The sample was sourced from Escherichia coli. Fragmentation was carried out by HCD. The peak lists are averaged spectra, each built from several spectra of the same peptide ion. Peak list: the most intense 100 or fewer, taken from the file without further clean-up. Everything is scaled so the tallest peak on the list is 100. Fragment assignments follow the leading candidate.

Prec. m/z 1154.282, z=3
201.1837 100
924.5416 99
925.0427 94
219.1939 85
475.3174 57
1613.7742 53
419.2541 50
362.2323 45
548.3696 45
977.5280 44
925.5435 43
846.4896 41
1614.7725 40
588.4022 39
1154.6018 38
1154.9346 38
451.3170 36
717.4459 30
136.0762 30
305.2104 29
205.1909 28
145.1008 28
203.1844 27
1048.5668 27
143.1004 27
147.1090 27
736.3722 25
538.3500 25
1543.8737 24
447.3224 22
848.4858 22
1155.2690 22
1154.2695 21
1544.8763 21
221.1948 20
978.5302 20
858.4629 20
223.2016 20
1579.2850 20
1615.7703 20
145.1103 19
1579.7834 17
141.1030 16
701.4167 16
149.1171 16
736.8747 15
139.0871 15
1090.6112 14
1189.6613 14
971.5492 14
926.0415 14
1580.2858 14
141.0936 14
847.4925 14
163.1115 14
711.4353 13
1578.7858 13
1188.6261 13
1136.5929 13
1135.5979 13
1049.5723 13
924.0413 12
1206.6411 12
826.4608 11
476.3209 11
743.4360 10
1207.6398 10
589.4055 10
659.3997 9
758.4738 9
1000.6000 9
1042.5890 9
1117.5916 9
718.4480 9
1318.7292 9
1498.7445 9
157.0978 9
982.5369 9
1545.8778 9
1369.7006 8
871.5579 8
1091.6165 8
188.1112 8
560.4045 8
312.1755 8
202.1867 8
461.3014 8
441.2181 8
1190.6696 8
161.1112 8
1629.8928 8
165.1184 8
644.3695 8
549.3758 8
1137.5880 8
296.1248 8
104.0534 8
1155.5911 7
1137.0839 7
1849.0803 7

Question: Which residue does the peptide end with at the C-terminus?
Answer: Lysine, written K.

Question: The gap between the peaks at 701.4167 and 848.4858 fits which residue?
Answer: Gap of 147.0691 observed, consistent with residue mass 147.0684 for phenylalanine (F).

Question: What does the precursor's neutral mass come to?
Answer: M = (m/z − 1.00728) × 3 = 3459.824 Da.

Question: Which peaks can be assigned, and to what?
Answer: 104.0534: Imm-M, 136.0762: Imm-Y, 305.2104: whole tag, 362.2323: b1, 447.3224: a2, 451.3170: y1, 475.3174: b2, 476.3209: b2 13C, 538.3500: y2, 560.4045: a3, 588.4022: b3, 589.4055: b3 13C, 659.3997: internal PK[iTRAQ8plex]E, 701.4167: y3, 717.4459: b4, 718.4480: b4 13C, 758.4738: internal PK[iTRAQ8plex]EV, 846.4896: b5, 847.4925: b5 13C, 848.4858: y4, 871.5579: internal PK[iTRAQ8plex]EVI, 924.5416: y10^2+, 925.0427: y10^2+ 13C, 925.5435: y10^2+ 13C2, 926.0415: y10^2+ 13C3, 977.5280: b6, 978.5302: b6 13C, 1000.6000: internal PK[iTRAQ8plex]EVIE, 1048.5668: b7, 1049.5723: b7 13C, 1090.6112: y6, 1091.6165: y6 13C, 1117.5916: b8-18, 1135.5979: b8, 1136.5929: b15^2+, 1137.0839: b15^2+ 13C, 1137.5880: b15^2+ 13C2, 1154.2695: parent^3+, 1154.6018: parent^3+ 13C, 1154.9346: parent^3+ 13C2, 1155.2690: parent^3+ 13C3, 1188.6261: b9-18, 1206.6411: b9, 1207.6398: b9 13C, 1318.7292: y8, 1369.7006: b10, 1498.7445: b11, 1613.7742: b12, 1614.7725: b12 13C, 1615.7703: b12 13C2

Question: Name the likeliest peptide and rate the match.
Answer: [iTRAQ8plex]-GLIEEMASAYEDPK[iTRAQ8plex]EVIEFYSK[iTRAQ8plex]
P(correct): 99%

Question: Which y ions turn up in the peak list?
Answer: y1, y2, y3, y4, y6, y8 and y10.

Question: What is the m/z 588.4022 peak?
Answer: The identity of the m/z 588.4022 peak is b3: the first 3 residues (GLI), charge 1+.

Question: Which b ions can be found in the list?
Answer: b1, b2, b3, b4, b5, b6, b7, b8, b9, b10, b11, b12 and b15.